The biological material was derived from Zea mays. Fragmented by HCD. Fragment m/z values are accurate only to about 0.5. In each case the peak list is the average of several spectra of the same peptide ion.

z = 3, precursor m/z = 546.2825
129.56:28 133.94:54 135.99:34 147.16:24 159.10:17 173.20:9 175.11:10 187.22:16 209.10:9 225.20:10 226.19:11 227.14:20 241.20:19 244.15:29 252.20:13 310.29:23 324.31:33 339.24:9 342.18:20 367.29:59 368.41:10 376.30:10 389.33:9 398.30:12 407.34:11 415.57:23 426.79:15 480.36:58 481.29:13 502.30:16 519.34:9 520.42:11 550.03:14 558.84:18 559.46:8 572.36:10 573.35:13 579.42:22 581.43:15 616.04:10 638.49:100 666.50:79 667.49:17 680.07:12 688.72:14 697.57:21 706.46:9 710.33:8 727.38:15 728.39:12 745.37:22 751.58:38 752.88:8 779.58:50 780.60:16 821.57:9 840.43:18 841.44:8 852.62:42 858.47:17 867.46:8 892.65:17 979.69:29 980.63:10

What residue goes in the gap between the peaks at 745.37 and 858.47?
The gap amounts to 113.10; the matching residue is leucine or isoleucine (L/I) at residue mass 113.08.

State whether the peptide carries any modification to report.
No reportable modification.

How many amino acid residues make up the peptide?
Length: 14 residues.

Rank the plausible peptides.
  DQYNHSILSVIGYK (very strong, 99%)

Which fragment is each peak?
135.99 = Imm-Y, 147.16 = y_1, 226.19 = b_2-H2O, 227.14 = b_2-NH3, 244.15 = b_2, 310.29 = y_2, 367.29 = y_3, 368.41 = y_3 isotope, 407.34 = b_3, 480.36 = y_4, 481.29 = y_4 isotope, 558.84 = y_10^2+, 579.42 = y_5, 616.04 = y_11^2+, 666.50 = y_6, 667.49 = y_6 isotope, 697.57 = y_12^2+, 727.38 = b_6-H2O, 745.37 = b_6, 779.58 = y_7, 780.60 = y_7 isotope, 840.43 = b_7-H2O, 841.44 = b_7-H2O isotope, 858.47 = b_7, 892.65 = y_8, 979.69 = y_9, 980.63 = y_9 isotope